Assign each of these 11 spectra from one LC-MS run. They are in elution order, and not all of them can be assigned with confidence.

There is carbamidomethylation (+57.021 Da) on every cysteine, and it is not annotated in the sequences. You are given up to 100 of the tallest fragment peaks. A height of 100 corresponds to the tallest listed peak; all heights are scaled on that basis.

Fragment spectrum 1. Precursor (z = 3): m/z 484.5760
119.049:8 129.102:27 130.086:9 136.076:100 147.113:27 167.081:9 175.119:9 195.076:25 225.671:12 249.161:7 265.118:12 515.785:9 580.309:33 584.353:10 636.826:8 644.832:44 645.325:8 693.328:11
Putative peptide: none found

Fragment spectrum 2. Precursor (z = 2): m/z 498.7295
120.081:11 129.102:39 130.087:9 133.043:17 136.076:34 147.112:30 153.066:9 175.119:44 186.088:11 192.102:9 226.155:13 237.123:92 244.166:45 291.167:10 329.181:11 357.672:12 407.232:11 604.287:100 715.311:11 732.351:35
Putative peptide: not identified

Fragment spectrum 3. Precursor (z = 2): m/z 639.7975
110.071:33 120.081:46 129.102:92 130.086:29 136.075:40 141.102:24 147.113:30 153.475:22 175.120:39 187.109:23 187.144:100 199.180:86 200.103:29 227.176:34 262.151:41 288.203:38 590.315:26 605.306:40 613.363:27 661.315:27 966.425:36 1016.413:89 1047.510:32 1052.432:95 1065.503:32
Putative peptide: not identified

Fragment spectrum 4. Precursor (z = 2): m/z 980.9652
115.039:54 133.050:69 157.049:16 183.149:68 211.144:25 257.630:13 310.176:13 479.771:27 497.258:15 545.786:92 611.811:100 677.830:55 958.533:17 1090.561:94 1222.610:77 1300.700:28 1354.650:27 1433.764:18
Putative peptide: no reliable match

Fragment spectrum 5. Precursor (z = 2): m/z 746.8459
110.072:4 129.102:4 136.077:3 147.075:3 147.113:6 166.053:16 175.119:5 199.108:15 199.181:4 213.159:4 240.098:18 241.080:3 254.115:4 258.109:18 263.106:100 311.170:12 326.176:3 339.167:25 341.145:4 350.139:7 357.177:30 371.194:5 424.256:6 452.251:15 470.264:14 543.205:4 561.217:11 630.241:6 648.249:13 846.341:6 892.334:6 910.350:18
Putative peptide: no reliable match

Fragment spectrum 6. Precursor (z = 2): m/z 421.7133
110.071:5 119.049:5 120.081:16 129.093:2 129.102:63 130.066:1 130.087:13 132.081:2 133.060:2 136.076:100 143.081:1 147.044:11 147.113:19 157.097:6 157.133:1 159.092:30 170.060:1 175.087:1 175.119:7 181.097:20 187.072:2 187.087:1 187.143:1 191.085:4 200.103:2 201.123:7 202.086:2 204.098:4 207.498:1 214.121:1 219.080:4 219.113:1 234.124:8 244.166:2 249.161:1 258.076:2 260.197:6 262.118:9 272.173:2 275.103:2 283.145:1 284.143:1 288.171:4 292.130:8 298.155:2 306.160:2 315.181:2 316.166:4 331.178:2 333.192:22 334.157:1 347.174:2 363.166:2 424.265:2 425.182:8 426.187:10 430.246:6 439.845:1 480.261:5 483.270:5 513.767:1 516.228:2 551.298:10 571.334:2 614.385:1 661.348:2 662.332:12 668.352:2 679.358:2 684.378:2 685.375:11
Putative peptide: unknown

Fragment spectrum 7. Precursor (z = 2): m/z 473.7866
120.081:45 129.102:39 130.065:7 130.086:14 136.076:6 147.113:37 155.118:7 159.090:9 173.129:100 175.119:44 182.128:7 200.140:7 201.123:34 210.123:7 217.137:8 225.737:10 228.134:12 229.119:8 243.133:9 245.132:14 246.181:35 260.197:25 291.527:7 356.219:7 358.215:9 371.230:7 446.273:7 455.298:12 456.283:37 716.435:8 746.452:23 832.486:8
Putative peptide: unidentified

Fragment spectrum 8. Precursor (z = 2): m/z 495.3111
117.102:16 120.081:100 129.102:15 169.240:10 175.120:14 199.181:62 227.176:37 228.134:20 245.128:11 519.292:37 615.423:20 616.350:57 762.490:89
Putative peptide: VQFLLLTR (prob. 75%)
Annotated peaks:
Imm-F	120.081
y1	175.120
internal-LL-CO	199.181
internal-LL	227.176
b2	228.134
y5	615.423
y6	762.490

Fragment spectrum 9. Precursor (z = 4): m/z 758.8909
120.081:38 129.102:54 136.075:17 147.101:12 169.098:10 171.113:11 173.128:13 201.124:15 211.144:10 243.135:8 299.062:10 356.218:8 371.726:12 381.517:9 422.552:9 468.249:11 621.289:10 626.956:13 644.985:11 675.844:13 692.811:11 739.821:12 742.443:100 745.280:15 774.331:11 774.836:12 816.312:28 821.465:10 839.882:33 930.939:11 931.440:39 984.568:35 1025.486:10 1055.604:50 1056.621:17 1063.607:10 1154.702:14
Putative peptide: unknown

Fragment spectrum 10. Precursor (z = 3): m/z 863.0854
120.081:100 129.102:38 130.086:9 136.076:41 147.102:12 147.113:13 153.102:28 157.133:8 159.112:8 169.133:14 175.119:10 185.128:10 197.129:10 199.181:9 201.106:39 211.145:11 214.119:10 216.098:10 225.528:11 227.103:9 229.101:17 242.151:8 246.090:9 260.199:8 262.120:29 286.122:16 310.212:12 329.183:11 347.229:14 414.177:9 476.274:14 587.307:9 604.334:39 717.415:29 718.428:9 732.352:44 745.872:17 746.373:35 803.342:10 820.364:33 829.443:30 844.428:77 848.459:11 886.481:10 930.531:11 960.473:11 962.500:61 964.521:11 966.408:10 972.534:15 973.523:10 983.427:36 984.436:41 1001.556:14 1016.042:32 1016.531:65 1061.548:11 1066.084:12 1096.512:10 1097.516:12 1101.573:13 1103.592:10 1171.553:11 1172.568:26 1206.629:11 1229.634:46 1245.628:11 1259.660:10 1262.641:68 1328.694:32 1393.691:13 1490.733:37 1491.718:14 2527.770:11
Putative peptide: no confident match

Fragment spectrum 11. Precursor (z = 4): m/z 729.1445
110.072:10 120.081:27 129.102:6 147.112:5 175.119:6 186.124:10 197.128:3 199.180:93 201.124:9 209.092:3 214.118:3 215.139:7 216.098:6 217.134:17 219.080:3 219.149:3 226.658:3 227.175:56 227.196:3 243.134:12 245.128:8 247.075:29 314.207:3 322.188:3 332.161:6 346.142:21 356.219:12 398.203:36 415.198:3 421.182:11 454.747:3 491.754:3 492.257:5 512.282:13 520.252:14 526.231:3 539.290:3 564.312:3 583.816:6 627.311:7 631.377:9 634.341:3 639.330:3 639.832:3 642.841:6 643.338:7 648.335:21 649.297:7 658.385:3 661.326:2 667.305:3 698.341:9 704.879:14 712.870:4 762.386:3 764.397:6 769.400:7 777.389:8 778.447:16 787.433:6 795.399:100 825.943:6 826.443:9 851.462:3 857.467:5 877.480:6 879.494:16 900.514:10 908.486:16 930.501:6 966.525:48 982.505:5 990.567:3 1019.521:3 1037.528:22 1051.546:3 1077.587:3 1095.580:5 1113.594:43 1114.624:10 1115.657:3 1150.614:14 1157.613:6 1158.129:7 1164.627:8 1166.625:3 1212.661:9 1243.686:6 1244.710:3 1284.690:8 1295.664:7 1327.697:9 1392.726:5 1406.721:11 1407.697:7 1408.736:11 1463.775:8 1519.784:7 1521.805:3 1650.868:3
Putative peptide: unknown

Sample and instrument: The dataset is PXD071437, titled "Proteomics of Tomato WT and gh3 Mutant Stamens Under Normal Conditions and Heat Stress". The sample comes from Solanum lycopersicum. Sample conditions: strain: Micro-Tom; material: stamens from 10 mm floral buds. The protease used was trypsin. Source instrument: Q Exactive.